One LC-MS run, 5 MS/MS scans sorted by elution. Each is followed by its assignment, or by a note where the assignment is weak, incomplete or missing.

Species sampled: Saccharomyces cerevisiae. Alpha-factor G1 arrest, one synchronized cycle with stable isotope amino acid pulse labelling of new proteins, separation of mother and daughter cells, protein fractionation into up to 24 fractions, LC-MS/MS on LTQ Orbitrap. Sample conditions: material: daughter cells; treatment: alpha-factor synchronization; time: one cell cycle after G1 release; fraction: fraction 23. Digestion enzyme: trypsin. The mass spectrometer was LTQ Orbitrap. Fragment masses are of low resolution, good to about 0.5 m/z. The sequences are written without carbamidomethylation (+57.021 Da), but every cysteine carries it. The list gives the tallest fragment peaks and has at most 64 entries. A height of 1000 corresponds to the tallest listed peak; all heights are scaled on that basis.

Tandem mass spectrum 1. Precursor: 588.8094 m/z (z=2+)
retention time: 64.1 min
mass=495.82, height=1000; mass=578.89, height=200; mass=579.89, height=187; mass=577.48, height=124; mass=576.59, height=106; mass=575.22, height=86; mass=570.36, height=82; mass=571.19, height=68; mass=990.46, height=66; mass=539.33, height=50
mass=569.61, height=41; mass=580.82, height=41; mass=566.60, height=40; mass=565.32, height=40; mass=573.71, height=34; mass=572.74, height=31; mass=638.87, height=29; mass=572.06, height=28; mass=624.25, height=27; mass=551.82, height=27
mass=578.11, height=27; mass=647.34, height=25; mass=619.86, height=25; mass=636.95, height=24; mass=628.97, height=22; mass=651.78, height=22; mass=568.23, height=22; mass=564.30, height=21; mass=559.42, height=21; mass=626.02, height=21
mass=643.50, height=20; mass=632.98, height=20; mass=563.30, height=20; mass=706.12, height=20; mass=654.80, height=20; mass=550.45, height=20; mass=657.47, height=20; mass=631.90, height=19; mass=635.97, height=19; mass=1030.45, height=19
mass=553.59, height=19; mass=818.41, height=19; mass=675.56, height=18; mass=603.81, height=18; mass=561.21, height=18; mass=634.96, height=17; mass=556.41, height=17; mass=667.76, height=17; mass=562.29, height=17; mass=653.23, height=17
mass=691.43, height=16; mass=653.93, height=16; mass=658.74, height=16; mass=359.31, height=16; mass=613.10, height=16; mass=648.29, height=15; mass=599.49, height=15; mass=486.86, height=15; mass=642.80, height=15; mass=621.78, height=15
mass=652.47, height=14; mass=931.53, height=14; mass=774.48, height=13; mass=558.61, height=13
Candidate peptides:
1. VSPSMCGVIVK (98%)
Formula: C50H89N13O15S2
Order not shown by the fragments: P3-K11
Assignments: 495.82: y9^2 | 539.33: y10^2 | 990.46: y9

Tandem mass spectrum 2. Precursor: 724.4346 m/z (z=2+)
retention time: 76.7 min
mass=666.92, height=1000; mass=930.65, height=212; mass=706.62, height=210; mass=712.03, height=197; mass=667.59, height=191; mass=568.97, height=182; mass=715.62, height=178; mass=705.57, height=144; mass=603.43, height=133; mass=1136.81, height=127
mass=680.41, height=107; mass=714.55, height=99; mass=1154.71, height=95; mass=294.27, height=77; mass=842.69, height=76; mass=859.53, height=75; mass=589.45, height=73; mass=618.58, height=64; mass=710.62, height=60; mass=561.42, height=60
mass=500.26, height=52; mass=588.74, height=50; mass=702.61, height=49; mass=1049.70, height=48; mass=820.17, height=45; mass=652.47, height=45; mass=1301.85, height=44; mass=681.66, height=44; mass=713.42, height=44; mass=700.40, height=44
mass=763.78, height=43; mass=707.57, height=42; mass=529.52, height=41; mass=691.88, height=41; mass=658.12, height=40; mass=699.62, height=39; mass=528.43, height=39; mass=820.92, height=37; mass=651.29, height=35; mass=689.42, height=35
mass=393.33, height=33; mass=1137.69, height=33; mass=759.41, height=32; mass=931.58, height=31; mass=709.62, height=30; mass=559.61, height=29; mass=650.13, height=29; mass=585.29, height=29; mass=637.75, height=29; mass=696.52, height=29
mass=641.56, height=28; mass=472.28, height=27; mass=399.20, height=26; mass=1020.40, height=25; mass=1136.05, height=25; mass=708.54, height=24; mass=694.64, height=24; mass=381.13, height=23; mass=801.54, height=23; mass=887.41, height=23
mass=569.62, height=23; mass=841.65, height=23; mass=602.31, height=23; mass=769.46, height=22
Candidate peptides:
1. VPPVVPKKNDNLK (90%)
Formula: C66H114N18O18
Order not shown by the fragments: V1-P3, V5-P6, N9-L12
Assignments: 294.27: b3 | 393.33: b4 | 472.28: y4-17 | 528.43: y9^2 | 561.42: a6 | 568.97: y10-18^2 | 585.29: y5-18 | 589.45: b6 | 603.43: y5 | 713.42: y6-18 | 715.62: parent-18^2 | 841.65: y7-18 | 859.53: y7 | 1136.81: y10-18 | 1154.71: y10 | 1301.85: b12

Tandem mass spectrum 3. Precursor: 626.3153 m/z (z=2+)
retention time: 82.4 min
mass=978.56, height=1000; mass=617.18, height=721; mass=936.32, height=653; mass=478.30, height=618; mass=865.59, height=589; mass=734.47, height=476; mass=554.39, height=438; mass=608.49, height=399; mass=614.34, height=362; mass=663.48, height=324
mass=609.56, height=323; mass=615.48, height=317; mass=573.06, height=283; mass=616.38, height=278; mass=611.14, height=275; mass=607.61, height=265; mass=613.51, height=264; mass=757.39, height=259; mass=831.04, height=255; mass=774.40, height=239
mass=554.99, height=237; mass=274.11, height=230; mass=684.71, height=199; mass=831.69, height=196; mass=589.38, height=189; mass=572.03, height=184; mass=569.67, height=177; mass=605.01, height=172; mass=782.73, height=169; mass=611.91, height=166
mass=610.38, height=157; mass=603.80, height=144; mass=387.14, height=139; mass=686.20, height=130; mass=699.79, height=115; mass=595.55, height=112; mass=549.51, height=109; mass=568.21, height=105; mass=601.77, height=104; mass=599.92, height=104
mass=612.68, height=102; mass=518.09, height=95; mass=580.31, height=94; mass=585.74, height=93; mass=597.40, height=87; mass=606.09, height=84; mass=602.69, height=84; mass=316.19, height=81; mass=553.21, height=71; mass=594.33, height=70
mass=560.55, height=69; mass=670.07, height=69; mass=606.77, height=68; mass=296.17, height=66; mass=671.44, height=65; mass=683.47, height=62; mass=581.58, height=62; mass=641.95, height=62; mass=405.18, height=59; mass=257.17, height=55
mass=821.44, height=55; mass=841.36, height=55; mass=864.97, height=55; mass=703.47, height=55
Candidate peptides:
1. ICLMANAPFSK (99%)
Formula: C55H90N14O15S2
Order not shown by the fragments: I1-C2, P8-K11
Assignments: 257.17: b2-17 | 274.11: b2 | 387.14: b3 | 478.30: y4 | 549.51: y5 | 589.38: b5 | 617.18: parent-18^2 | 663.48: y6 | 703.47: b6 | 734.47: y7 | 757.39: b7-17 | 774.40: b7 | 865.59: y8 | 978.56: y9

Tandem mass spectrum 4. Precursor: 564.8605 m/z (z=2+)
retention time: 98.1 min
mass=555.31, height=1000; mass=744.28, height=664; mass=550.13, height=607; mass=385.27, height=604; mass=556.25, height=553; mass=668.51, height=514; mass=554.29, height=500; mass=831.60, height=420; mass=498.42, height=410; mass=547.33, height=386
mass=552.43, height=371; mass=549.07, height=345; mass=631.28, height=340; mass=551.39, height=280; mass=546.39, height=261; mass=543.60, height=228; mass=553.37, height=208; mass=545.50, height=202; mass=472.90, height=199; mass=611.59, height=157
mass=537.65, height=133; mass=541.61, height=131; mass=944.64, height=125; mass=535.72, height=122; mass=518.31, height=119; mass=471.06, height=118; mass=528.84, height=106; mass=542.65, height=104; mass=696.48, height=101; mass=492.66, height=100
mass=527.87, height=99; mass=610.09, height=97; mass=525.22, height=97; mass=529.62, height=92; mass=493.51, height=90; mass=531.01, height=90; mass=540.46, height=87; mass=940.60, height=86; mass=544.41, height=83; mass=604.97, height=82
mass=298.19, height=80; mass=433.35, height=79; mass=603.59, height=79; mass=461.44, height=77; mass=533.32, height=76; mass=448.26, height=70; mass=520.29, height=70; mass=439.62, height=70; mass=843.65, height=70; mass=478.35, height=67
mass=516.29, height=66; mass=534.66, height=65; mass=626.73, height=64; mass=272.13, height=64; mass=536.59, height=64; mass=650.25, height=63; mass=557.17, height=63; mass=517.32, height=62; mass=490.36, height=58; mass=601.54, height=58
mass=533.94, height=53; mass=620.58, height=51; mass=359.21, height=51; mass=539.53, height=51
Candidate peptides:
1. AIIYGILPLR (99%)
Formula: C55H93N13O12
Order not shown by the fragments: A1-I2, P8-R10
Assignments: 298.19: b3 | 385.27: y3 | 433.35: a4 | 461.44: b4 | 472.90: y8^2 | 490.36: a5 | 498.42: y4 | 518.31: b5 | 611.59: y5 | 631.28: b6 | 668.51: y6 | 831.60: y7 | 944.64: y8

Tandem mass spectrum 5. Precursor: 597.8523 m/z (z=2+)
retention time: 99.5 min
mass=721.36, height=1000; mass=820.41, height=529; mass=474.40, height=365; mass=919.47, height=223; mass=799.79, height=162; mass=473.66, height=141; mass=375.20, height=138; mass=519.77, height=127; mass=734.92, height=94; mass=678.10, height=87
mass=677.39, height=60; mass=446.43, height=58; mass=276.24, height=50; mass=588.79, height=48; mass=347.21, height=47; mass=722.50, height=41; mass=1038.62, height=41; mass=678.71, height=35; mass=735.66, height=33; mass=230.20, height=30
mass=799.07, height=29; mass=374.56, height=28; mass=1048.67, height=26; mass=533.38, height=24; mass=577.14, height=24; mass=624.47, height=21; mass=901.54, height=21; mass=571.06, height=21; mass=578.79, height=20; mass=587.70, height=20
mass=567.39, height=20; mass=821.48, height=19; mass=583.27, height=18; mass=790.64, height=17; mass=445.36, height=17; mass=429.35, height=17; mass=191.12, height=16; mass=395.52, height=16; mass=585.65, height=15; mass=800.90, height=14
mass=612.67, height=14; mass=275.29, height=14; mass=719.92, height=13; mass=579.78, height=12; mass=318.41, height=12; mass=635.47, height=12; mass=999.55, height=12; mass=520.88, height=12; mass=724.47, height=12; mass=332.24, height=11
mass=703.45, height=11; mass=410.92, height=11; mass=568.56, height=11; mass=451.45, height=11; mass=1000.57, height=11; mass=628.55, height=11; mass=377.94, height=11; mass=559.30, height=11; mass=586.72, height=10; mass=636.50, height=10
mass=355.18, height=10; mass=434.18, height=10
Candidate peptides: no confident match